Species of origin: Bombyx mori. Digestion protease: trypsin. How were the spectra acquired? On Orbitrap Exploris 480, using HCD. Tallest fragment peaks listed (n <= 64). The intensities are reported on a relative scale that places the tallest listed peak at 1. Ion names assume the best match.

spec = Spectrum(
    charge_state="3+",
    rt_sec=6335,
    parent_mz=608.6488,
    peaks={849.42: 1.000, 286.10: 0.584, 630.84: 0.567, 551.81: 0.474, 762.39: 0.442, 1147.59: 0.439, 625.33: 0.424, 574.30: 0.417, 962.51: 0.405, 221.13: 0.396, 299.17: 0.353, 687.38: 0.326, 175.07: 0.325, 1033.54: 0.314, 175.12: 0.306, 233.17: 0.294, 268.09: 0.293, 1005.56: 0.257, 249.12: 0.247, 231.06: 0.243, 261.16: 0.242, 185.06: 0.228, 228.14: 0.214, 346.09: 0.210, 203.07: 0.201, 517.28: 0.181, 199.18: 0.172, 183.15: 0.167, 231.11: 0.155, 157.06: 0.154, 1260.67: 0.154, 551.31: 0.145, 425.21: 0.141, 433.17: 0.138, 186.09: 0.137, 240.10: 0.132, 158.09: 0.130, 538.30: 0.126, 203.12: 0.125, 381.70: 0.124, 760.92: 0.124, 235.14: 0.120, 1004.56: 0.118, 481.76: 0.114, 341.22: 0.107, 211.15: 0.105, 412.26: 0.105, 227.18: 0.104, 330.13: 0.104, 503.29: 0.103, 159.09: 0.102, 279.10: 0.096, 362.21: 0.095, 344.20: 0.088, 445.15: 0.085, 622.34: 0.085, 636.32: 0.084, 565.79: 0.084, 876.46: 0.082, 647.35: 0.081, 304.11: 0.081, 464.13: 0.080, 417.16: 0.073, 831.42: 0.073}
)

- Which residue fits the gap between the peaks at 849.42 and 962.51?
  Subtraction gives 113.09, which matches the residue mass of leucine or isoleucine (L/I) (113.08).

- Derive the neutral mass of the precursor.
  A neutral mass of 1822.925 Da follows from (m/z − 1.00728) × 3.

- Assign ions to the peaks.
  m/z 175.12: y(1)+ +R
m/z 538.30: y(4)+ +SYI
m/z 625.33: y(5)+ +S
m/z 762.39: y(6)+ +H
m/z 381.70: y(6)++
m/z 849.42: y(7)+ +S
m/z 425.21: y(7)++
m/z 962.51: y(8)+ +L
m/z 481.76: y(8)++
m/z 1033.54: y(9)+ +A
m/z 517.28: y(9)++
m/z 1147.59: y(10)+ +N
m/z 574.30: y(10)++
m/z 1260.67: y(11)+ +L
m/z 630.84: y(11)++
m/z 687.38: y(12)++ +L
m/z 760.92: y(13)++ +F
m/z 203.07: b(2)+ +DS
m/z 304.11: b(3)+ +T
m/z 158.09: y(1)-NH3+
m/z 831.42: y(7)-H2O+
m/z 565.79: y(10)-NH3++
m/z 185.06: b(2)-H2O+
m/z 286.10: b(3)-H2O+
m/z 433.17: b(4)-H2O+
m/z 175.07: a(2)+
m/z 186.09: int(NA)
m/z 199.18: int(LL-CO)
m/z 221.13: int(TF-CO)
m/z 227.18: int(LL)
m/z 228.14: int(LN)
m/z 231.11: int(TF-H2O)
m/z 233.17: int(FL-CO)
m/z 249.12: int(TF)
m/z 261.16: int(FL)
m/z 299.17: int(LNA)
m/z 341.22: int(LLN)
m/z 344.20: int(TFL-H2O)
m/z 362.21: int(TFL)
m/z 412.26: int(LLNA)

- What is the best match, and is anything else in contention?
  DSTFLLNALSHSSYIR - 99%

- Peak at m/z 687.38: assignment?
  m/z: 687.38 | Ion: y(12)++ | Description: the last 12 residues (LLNALSHSSYIR), charge 2+

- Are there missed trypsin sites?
  It has none.

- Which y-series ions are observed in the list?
  y1, y4, y5, y6, y7, y8, y9, y10, y11, y12 and y13.

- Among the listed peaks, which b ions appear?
  b2 and b3.